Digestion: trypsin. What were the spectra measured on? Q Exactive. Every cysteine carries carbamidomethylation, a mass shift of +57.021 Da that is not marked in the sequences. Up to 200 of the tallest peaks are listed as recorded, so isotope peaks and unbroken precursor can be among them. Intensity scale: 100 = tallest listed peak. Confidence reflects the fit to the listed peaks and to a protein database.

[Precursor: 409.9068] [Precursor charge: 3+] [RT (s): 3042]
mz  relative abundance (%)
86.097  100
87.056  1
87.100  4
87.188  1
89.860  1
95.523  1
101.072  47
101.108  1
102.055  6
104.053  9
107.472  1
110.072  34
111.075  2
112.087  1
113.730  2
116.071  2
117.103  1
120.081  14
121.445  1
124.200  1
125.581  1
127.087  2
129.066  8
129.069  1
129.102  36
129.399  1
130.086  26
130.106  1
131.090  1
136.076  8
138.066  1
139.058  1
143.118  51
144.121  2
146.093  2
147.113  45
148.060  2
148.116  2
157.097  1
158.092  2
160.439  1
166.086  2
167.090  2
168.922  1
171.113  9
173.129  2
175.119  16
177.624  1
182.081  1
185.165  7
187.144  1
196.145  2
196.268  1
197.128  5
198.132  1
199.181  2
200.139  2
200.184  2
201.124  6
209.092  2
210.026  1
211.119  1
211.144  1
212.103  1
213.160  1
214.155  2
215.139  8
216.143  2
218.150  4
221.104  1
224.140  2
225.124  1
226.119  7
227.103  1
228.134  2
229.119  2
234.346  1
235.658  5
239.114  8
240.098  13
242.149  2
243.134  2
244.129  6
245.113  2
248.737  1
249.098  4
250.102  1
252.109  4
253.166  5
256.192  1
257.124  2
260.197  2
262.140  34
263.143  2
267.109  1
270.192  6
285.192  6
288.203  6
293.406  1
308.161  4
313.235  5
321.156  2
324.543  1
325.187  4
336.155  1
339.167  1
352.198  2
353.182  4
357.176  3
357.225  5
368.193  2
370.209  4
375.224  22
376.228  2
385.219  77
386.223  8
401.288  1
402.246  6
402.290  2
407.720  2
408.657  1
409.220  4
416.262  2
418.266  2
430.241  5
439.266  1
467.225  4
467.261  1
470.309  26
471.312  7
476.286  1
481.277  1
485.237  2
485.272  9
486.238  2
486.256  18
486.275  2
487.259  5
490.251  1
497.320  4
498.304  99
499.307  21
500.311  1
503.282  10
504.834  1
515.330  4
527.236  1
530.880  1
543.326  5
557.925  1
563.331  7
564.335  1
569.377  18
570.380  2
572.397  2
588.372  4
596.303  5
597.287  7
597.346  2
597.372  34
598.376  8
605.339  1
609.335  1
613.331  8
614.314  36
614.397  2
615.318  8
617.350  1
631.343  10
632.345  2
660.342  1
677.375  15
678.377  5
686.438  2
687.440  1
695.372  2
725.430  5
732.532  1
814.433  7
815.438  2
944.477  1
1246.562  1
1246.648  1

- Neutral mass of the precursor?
  Neutral mass = 3 × (m/z − 1.00728) = 1226.699 Da.

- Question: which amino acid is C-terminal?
  Lysine (K)

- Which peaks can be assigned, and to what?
  86.097: imm. L/I, 498.304: b4, 385.219: b3, 101.072: imm. Q, 147.113: y1, 614.314: y5-NH3, 129.102: y1-H2O, 262.140: y2, 597.372: b5, 470.309: a4, 130.086: y1-NH3, 375.224: y3, 499.307: b4 13C, 569.377: a5, 486.256: y4-NH3, 503.282: y4, 631.343: y5, 485.272: y4-H2O, 386.223: b3 13C, 615.318: y5-NH3 13C, 598.376: b5 13C, 613.331: y5-H2O, 185.165: internal-IV-CO, 471.312: a4 13C, 244.129: y2-H2O, 270.192: b2, 201.124: internal-DI-CO, 487.259: y4-NH3 13C, 357.225: a3, 253.166: b2-NH3, 725.430: b6, 87.100: imm. L/I 13C, 370.209: internal-QQL, 357.176: internal-QLD, 257.124: internal-QQ, 263.143: y2 13C, 570.380: a5 13C, 229.119: internal-DI, 368.193: b3-NH3, 486.275: y4-H2O 13C, 245.113: y2-NH3, 376.228: y3 13C, 127.087: b2-NH3++, 148.116: y1 13C, 214.155: internal-QL-CO, 200.139: internal-VQ-CO, 632.345: y5 13C, 228.134: internal-VQ, 485.237: internal-QQLD, 242.149: internal-QL, 481.277: b4-NH3, 130.106: y1-H2O 13C, 131.090: y1-NH3 13C, 112.087: imm. R-NH3, 213.160: internal-IV, 101.108: imm. K, 500.311: b4 13C2

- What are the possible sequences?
  LRDIVQQLDK [almost certain]

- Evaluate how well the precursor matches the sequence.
  Using the theoretical m/z of 409.9067, one obtains an error of +0.2 ppm.

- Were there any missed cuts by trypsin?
  1, located after R2.

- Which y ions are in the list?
  y1, y2, y3, y4 and y5.

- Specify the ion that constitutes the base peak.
  m/z 86.097, ion imm. L/I, the immonium ion of leucine or isoleucine.